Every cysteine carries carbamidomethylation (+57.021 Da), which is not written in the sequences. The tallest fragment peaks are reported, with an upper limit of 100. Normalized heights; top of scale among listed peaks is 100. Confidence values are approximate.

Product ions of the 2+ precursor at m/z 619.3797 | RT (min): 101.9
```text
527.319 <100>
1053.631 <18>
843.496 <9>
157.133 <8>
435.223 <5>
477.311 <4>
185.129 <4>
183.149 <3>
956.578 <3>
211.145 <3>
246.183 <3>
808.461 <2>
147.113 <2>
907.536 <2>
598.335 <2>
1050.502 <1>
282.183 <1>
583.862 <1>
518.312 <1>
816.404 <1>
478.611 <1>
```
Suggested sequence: AIPLGK[Succinyl]NVVVK [fairly confident, 90%]
Mods: succinylation on K6
Calculated monoisotopic mass: 1236.7442 Da
Error: +0.5 ppm
Backbone bonds with an ion: 6 of 10
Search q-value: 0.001
From protein: Cytochrome b-c1 complex subunit Rieske, mitochondrial (RIP1, P08067)
Protein's organism: Saccharomyces cerevisiae
Peptide ends: one end was not made by the enzyme
Residues the ladder does not order: G5-V9
Fragment annotation:
527.319,y9(2+)
1053.631,y9
843.496,y7
157.133,a2
185.129,b2
183.149,internal IP-CO
956.578,y8
211.145,internal IP
246.183,y2
147.113,y1
282.183,b3
583.862,y10(2+)

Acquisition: The sample comes from Saccharomyces cerevisiae. Experimental condition: material: mitochondria (mitoplasts); genotype: wild type; extract: anti-succinyllysine enrichment. The digestion used trypsin. Fragmentation by HCD; spectra measured on LTQ Orbitrap Elite.